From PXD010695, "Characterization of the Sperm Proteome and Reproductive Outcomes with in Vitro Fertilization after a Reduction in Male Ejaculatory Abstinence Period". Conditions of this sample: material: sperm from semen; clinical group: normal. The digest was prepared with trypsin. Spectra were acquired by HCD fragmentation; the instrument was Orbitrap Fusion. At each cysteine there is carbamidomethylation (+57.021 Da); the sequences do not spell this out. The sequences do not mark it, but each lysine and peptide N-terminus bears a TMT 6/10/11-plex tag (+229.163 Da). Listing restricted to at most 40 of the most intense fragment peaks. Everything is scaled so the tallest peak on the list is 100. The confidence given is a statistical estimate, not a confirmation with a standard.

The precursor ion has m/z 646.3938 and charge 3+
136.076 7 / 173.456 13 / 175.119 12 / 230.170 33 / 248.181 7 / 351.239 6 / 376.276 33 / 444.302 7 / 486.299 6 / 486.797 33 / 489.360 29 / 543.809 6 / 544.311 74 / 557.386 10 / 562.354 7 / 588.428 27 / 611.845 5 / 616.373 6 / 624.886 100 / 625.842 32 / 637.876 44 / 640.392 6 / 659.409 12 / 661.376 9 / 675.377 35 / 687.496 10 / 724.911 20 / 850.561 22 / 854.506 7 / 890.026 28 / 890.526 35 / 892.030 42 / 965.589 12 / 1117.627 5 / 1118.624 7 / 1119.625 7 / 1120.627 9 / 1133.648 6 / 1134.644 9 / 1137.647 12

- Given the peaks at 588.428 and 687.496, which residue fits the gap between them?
  Subtraction gives 99.068, which matches the residue mass of valine (V) (99.068).

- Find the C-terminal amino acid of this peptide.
  Lysine, symbol K.

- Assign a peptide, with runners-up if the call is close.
  NKVGDDYVVLK (almost certain, 99%)

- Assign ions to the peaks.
  imm Y 136.08; whole tag 230.17; b2^2 351.24; y1 376.28; b5^2 486.80; y2 489.36; b6^2 544.31; y3 588.43; b7^2 625.84; parent-H2O^3 640.39; b8^2 675.38; y4 687.50; b9^2 724.91; y5 850.56; y6 965.59; y8-H2O 1119.63; y8-H2O+i 1120.63